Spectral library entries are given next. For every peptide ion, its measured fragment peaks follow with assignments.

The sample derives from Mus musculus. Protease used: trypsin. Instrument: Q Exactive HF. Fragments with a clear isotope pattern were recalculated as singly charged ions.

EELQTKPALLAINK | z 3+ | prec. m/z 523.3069
```text
picco 141.102 int. 0.04 [internal-PA-28]
picco 147.113 int. 0.08 [y1]
picco 157.134 int. 0.05 [internal-AL-28]
picco 169.097 int. 0.06 [internal-PA]
picco 173.129 int. 0.05
picco 175.119 int. 0.16
picco 185.129 int. 0.07 [internal-AL]
picco 185.165 int. 0.15
picco 187.145 int. 0.04
picco 195.077 int. 0.11
picco 197.128 int. 0.03
picco 199.181 int. 0.06 [internal-LL-28]
picco 200.140 int. 0.03 [internal-IN-28]
picco 201.124 int. 0.08
picco 209.092 int. 0.04
picco 212.139 int. 0.04 [internal-TK-18]
picco 213.087 int. 0.14
picco 215.139 int. 0.04
picco 226.118 int. 0.06
picco 227.175 int. 0.04 [internal-LL]
picco 228.134 int. 0.06 [internal-IN]
picco 229.119 int. 0.04
picco 230.113 int. 0.03 [internal-QT]
picco 230.150 int. 0.11 [internal-TK]
picco 231.098 int. 0.22 [a2]
picco 241.082 int. 0.13 [b2-18]
picco 242.150 int. 0.17 [internal-LQ]
picco 244.129 int. 0.06 [y2-17]
picco 259.092 int. 0.20 [b2]
picco 261.156 int. 0.38 [y2]
picco 272.172 int. 0.56
picco 282.181 int. 0.07 [internal-PAL]
picco 298.212 int. 0.04 [internal-ALL]
picco 307.115 int. 0.07
picco 325.187 int. 0.04
picco 330.694 int. 0.03
picco 340.199 int. 0.04
picco 345.225 int. 0.05
picco 354.166 int. 0.07 [b3-18]
picco 374.239 int. 0.19 [y3]
picco 379.711 int. 0.10
picco 410.276 int. 0.05 [internal-KPAL]
picco 445.277 int. 0.60 [y4]
picco 460.251 int. 0.08
picco 466.304 int. 0.07 [internal-PALLA]
picco 484.318 int. 0.03 [y9(2+)]
picco 558.360 int. 0.39 [y5]
picco 579.388 int. 0.05 [internal-PALLAI]
picco 583.273 int. 0.05 [b5-18]
picco 589.868 int. 0.05 [y11-18(2+)]
picco 590.322 int. 0.03
picco 639.379 int. 0.04
picco 671.445 int. 0.07 [y6]
picco 757.430 int. 0.03
picco 758.413 int. 0.07
picco 770.417 int. 0.10
picco 807.375 int. 0.04
picco 834.414 int. 0.06
picco 839.535 int. 1.00 [y8]
picco 879.459 int. 0.10 [b8-18]
picco 933.479 int. 0.07
picco 1179.715 int. 0.49 [y11-17]
picco 1309.819 int. 0.19 [y12]
picco 1497.988 int. 0.03
```
How sure: near certain, 99%